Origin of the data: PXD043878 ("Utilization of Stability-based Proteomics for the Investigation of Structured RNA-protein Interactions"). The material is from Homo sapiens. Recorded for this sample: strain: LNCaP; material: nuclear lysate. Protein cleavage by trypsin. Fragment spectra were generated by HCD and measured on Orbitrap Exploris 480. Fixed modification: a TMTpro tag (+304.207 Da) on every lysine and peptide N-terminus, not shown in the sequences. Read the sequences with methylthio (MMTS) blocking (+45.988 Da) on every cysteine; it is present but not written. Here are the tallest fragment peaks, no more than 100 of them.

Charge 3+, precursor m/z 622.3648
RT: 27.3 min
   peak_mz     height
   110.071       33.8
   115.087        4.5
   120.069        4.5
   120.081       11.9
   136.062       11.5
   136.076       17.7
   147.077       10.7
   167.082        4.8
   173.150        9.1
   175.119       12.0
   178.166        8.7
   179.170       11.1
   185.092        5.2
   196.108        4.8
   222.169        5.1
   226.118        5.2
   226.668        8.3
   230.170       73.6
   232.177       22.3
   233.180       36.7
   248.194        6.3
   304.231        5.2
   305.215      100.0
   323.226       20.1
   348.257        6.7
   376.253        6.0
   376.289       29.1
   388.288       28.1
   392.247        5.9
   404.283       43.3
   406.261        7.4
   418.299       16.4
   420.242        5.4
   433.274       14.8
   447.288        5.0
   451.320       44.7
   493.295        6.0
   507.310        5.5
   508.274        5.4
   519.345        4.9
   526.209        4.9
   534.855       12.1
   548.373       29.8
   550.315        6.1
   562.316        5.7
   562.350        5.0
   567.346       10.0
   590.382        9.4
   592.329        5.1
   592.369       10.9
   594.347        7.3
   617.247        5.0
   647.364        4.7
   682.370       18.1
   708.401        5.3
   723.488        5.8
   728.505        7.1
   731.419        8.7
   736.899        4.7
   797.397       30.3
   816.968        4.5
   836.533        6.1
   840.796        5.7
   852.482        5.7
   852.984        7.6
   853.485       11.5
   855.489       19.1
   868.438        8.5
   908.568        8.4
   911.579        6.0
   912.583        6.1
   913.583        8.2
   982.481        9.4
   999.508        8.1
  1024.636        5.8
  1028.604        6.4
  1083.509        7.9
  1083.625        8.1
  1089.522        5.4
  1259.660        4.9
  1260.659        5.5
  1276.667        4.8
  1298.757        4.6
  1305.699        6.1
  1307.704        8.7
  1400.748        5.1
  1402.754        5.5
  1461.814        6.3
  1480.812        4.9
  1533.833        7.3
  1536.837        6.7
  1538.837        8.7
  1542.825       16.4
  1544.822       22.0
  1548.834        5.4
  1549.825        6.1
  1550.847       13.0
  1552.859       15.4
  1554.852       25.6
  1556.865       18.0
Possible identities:
1. VYDDANKK, almost certain
Mods: only the fixed ones
Calculated monoisotopic mass: 1864.0876 Da
Share of listed intensity explained: 29%
Bond coverage: 7 of 7
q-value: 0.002
From protein: Protein enabled homolog (ENAH, Q8N8S7)
Organism: Homo sapiens
Observed mass: 1864.073 Da
Stretches of unproven order: none
Annotation: 451.320 y1 | 534.855 y4^2 | 592.369 y5^2 | 1298.757 y6 | 1461.814 y7 | 731.419 y7^2 | 404.283 b1 | 567.346 b2 | 682.370 b3 | 797.397 b4 | 868.438 b5 | 982.481 b6 | 376.289 a1 | 136.076 imm Y | 305.215 whole tag